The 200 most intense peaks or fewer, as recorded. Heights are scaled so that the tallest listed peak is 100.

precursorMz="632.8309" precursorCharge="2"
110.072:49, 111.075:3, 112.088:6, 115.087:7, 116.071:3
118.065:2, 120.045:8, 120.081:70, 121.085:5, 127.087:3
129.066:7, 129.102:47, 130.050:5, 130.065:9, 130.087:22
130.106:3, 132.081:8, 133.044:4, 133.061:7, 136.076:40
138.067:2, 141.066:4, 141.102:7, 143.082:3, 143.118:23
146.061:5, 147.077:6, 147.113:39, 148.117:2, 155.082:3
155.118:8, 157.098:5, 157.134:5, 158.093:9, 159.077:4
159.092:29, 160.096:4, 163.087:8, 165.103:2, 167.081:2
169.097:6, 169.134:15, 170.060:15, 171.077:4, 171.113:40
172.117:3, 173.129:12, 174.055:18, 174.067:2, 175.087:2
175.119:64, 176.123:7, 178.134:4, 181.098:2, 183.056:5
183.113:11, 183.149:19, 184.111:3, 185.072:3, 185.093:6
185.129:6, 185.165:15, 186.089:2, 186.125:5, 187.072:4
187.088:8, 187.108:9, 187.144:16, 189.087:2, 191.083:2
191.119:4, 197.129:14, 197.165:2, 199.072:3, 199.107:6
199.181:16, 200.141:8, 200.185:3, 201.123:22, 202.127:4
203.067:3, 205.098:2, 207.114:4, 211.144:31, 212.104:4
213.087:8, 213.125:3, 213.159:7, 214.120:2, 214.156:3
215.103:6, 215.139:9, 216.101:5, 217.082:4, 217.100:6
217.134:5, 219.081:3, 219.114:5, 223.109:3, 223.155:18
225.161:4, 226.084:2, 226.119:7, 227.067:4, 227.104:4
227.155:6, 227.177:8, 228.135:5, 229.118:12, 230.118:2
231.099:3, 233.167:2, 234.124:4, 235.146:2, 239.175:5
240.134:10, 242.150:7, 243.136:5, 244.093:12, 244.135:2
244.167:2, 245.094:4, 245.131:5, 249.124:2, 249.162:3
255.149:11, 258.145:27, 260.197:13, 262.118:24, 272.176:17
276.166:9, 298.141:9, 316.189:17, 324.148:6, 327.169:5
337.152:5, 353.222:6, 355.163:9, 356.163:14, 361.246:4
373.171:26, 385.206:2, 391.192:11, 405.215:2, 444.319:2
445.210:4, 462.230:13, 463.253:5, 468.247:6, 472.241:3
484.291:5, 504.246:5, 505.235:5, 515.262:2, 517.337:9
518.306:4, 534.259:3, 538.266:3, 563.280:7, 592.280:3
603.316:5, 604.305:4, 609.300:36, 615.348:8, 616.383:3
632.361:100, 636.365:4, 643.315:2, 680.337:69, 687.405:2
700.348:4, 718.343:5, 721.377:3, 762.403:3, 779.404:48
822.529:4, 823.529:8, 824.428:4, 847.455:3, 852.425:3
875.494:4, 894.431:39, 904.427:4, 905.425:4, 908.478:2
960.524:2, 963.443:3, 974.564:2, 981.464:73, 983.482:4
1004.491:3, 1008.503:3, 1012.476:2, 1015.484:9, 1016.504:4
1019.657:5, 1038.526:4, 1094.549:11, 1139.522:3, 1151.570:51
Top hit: IGLSDVAFASER
Chance of being right: 0.99
Modifications: none
Formula: C55H89N15O19
Calculated monoisotopic mass: 1263.6459 Da
Precursor error: +1.1 ppm
Share of listed intensity explained: 33%
Bonds covered: 10 of 11
Measured neutral mass: 1263.647 Da
Order taken from the database: S10-E11
Peak assignments: 175.12: y1; 391.19: y3; 462.23: y4; 609.30: y5; 680.34: y6; 779.40: y7; 894.43: y8; 981.46: y9; 1094.55: y10; 1151.57: y11; 171.11: b2; 158.09: y1-NH3; 353.22: b4-H2O; 468.25: b5-H2O; 143.12: a2; 240.13: internal GLS-H2O; 258.15: internal GLS; 373.17: internal GLSD; 112.09: imm. R-NH3; 120.08: imm. F; 121.09: imm. F M+1; 172.12: b2 M+1; 176.12: y1 M+1

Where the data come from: Organisms in this study: Spodoptera frugiperda and Trichoplusia ni. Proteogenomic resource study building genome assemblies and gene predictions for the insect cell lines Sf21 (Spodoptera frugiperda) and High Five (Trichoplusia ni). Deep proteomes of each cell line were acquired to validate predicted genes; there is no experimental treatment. Sample details: strain: Sf21; material: cells; extract: tryptic peptides, high pH reversed-phase prefractionated; method: MaxQuant Andromeda peak list, HCD FTMS. enzyme=trypsin. Processing: isotope clusters collapsed and converted to charge 1; other peaks left as measured.